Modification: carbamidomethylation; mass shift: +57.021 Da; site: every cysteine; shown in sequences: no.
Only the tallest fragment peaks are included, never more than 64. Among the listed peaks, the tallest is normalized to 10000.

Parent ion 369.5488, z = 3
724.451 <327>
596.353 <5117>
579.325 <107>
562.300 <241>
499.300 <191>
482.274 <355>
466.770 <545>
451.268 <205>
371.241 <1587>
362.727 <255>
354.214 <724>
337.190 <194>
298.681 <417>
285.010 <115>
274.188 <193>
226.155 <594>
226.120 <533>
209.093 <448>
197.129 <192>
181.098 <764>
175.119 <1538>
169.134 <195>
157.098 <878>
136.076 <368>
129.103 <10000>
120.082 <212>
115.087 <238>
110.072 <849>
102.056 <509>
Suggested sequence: GVEPKPQPVR
Est. probability: 0.99
Mods: none | Theoretical neutral mass: 1105.6244 Da | Precursor mass error: +0.2 ppm | Cleavages seen: 7 of 9 | Taxon: Neurospora crassa | Order taken from the database: G1-V2, E3-P4
Assigned peaks: 102.056 -> imm(E), 129.103 -> a2, 157.098 -> b2, 169.134 -> int. PV-CO, 175.119 -> y1, 197.129 -> int. PV, 226.120 -> int. PQ, 226.155 -> int. PK, 274.188 -> y2, 298.681 -> y5 2+, 354.214 -> y3-NH3, 362.727 -> y6 2+, 371.241 -> y3, 451.268 -> int. PKPQ, 466.770 -> b9 2+, 482.274 -> y4-NH3, 499.300 -> y4, 579.325 -> y5-NH3, 596.353 -> y5, 724.451 -> y6

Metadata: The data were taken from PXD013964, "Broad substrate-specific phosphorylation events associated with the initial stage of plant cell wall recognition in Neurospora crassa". Sample: Neurospora crassa. The sample: strain: FGSC 2489; genotype: wild type; medium: Vogel's salts, pre-grown on 2% sucrose; treatment: cellobiose; dose: 0.5%; time: 2 minute. Proteins were subjected to digestion with trypsin. The instrument was Q Exactive.